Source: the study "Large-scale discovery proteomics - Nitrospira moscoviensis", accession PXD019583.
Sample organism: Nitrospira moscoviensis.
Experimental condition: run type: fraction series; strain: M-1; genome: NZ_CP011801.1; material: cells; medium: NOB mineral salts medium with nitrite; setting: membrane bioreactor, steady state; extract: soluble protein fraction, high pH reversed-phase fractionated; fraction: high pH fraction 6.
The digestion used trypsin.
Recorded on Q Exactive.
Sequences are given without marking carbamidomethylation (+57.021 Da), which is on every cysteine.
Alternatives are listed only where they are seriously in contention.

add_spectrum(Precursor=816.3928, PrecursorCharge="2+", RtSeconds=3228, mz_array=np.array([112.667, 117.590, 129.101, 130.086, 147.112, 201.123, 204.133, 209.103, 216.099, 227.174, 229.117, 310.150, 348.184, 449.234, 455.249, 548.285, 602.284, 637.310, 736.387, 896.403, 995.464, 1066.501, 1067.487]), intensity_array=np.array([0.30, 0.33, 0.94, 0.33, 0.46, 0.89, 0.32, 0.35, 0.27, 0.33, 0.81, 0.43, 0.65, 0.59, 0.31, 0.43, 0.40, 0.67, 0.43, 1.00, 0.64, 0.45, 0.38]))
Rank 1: DLVTHAVCVGMTGSGK (0.99)
Formula: C67H114N20O23S2
Calculated monoisotopic mass: 1630.7807 Da
Intensity explained: 84%
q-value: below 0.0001
Protein's organism: Nitrospira moscoviensis
Measured neutral mass: 1630.771 Da
Residues whose order the peaks leave open: D1-L2, V3-T4, C8-V9, G10-M11, G13-S14
Fragment ions: y1-H2O at 129.101 | y1-NH3 at 130.086 | y1 at 147.112 | a2 at 201.123 | y2 at 204.133 | int HA at 209.103 | b2 at 229.117 | int THA at 310.150 | y4 at 348.184 | y5 at 449.234 | b5-H2O at 548.285 | y12²⁺ at 602.284 | y7 at 637.310 | b7 at 736.387 | y9 at 896.403 | y10 at 995.464 | y11 at 1066.501